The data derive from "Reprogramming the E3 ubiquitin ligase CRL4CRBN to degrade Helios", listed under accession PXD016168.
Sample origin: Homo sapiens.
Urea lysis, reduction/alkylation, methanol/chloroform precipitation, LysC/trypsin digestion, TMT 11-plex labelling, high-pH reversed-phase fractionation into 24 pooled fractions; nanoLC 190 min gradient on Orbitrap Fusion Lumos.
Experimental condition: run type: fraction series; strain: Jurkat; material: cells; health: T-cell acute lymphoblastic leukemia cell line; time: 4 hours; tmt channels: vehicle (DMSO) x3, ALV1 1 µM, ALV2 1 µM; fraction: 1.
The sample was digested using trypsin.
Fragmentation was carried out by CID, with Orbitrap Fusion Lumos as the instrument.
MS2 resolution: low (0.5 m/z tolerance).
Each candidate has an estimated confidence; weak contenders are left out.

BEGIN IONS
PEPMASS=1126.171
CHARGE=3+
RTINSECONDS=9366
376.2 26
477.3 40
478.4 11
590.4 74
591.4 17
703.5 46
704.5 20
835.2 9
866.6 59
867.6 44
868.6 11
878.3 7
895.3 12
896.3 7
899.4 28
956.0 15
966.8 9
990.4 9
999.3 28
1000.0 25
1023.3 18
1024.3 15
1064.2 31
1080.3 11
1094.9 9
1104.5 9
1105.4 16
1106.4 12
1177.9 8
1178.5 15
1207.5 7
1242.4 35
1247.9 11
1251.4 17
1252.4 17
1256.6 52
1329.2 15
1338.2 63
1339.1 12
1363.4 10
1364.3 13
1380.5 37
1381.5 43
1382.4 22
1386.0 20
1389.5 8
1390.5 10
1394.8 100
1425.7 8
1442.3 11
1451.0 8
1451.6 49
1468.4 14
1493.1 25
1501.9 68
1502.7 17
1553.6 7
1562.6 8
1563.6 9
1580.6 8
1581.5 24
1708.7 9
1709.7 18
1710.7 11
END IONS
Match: QDEDYDEQVEESLQDEDDNDVYILTK(+229.16), confident, 99%
Modified residues: a TMT 6/10/11-plex tag on K26; Explained intensity: 36%; Bond coverage: 11 of 25; Source protein: Importin-5 (IPO5, O00410); Position in protein: 816-841; Protein's organism: Homo sapiens
Assigned peaks: 590.4 y3 | 866.6 y5 | 703.5 y4 | 477.3 y2 | 1380.5 b11 | 999.3 y15++ | 376.2 y1 | 704.5 y4 isotope | 1023.3 b8 | 1251.4 b10 | 591.4 y3 isotope | 1105.4 b9-NH3 | 895.3 b7 | 1106.4 b9-NH3 isotope | 478.4 y2 isotope | 1363.4 b11-NH3 or y21++ | 1708.7 b14 | 835.2 y12++ | 1563.6 b13-NH3 | 1580.6 b13 | 1177.9 y18++ | 1562.6 b13-H2O | 1451.0 b24++ | 896.3 b7 isotope | 878.3 b7-NH3